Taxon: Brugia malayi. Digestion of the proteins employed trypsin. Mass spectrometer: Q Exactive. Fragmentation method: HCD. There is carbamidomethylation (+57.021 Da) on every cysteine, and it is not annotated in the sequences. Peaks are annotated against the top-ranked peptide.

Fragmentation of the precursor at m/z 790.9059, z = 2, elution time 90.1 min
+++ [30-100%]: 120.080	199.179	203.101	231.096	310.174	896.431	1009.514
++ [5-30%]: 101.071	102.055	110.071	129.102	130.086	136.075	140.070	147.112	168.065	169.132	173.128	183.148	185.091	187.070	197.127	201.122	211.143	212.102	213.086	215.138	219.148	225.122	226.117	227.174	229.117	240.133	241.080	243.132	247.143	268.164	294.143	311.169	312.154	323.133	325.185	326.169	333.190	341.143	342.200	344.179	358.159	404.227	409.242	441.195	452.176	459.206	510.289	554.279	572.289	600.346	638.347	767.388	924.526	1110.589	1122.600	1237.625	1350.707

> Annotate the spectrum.
102.055  imm. E
129.102  y1-H2O
130.086  y1-NH3
136.075  imm. Y
147.112  y1
173.128  internal TV-CO
187.070  internal EG
199.179  internal LL-CO
201.122  internal TV
203.101  a2
213.086  b2-H2O
215.138  internal EL-CO
225.122  internal EL-H2O
227.174  internal LL
229.117  internal LD
231.096  b2
243.132  internal EL
310.174  y2
326.169  b3-H2O
342.200  internal LDL
344.179  b3
358.159  internal ELD
409.242  y3
441.195  b4-H2O
459.206  b4
510.289  y4
554.279  b5-H2O
572.289  b5
638.347  y6
767.388  y7
896.431  y8
1009.514  y9
1122.600  y10
1237.625  y11
1350.707  y12

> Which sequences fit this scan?
TELDLLEEGATVYK, probability 0.99

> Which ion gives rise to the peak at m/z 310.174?
You are looking at y2 at m/z 310.174, which corresponds to the last 2 residues (YK), charge 1+.

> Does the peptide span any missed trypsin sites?
No missed sites.